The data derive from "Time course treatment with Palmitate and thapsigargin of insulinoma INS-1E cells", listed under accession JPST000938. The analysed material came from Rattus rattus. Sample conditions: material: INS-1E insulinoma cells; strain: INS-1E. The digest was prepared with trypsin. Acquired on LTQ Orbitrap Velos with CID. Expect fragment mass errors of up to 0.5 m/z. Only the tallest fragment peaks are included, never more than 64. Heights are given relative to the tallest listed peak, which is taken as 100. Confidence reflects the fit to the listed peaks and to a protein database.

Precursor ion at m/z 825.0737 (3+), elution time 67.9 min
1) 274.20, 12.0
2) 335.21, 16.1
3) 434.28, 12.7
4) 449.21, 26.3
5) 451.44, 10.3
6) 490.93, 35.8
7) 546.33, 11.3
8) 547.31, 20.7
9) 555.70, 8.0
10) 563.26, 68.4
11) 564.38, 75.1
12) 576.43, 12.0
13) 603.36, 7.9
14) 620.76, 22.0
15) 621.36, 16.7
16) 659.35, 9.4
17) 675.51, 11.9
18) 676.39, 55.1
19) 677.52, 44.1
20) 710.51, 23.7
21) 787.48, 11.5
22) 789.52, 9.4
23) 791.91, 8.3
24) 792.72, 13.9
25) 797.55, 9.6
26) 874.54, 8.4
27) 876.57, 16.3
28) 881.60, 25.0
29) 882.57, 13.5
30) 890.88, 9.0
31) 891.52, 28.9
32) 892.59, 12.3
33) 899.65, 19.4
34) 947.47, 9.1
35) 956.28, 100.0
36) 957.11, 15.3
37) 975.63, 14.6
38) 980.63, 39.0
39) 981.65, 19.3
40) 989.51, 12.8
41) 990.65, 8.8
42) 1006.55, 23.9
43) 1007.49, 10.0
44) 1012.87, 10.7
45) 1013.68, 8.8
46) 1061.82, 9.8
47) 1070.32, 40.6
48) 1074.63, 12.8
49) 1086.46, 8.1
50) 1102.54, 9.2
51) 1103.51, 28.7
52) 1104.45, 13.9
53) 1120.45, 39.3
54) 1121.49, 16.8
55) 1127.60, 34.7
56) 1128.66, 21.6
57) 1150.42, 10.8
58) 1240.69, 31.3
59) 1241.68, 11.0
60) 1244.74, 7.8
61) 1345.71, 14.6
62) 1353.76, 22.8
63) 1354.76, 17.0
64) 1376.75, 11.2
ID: (+304.21)-ELYGNVM(+15.99)LLNDSQLNNC(+57.02)R
Assignment confidence: very high, 99%
Elemental formula: C96[13C]7H169N30[15N]O35S2; Precursor error: -2.1 ppm; Intensity explained: 70%; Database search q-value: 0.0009; Order taken from the database: G4-N5, S12-Q13
Peak labels: 335.21 [y2], 434.28 [b1], 449.21 [y3], 490.93 [b6++], 546.33 [y4-NH3], 547.31 [b2], 563.26 [y4], 564.38 [b7++], 659.35 [y5-NH3], 676.39 [y5], 710.51 [b3], 787.48 [y6-NH3], 791.91 [b11++], 881.60 [b5], 891.52 [y7], 892.59 [y7 isotope], 899.65 [b13++], 956.28 [b14++], 980.63 [b6], 981.65 [b6 isotope], 989.51 [y8-NH3], 990.65 [y8-NH3 isotope], 1006.55 [y8], 1007.49 [y8 isotope], 1070.32 [b16++], 1120.45 [y9], 1121.49 [y9 isotope], 1127.60 [b7], 1128.66 [b7 isotope], 1150.42 [b17++], 1240.69 [b8], 1241.68 [b8 isotope], 1353.76 [b9], 1354.76 [b9 isotope]